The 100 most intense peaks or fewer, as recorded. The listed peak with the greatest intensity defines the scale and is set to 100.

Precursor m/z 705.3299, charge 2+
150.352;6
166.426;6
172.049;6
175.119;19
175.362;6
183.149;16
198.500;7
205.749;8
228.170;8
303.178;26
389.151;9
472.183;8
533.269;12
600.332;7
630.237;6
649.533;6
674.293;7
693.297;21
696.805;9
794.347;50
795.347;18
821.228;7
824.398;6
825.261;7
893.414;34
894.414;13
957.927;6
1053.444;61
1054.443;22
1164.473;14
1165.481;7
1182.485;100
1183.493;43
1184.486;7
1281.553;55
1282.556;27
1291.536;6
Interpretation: KVEC(cam)VTC(cam)TEQR, probability 99%
Mods: carbamidomethylation on C4 and carbamidomethylation on C7
Calculated monoisotopic mass: 1408.6439 Da
Mass error: +1.0 ppm
Explained intensity: 81%
Cleavages seen: 9 of 10
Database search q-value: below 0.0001
Taxon: Entamoeba histolytica
Observed mass: 1408.645 Da
Assigned peaks: y1 175.119, b2 228.170, y2 303.178, internal VEC(cam) 389.151, y4 533.269, y5 693.297, y6 794.347, y6 M+1 795.347, y7 893.414, y7 M+1 894.414, y8 1053.444, y8 M+1 1054.443, y9-18 1164.473, y9-18 M+1 1165.481, y9 1182.485, y9 M+1 1183.493, y9 M+2 1184.486, y10 1281.553, y10 M+1 1282.556

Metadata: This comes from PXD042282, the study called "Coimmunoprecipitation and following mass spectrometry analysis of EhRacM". The sample analysed here came from Entamoeba histolytica HM-1:IMSS. Recorded for this sample: strain: HM-1:IMSS; material: trophozoites; genotype: HA-EhRacM overexpression; treatment: DSP crosslinking; medium: BIS medium; extract: anti-HA co-immunoprecipitation eluate. Digestion of the proteins employed trypsin. Acquisition instrument: Orbitrap Fusion Lumos.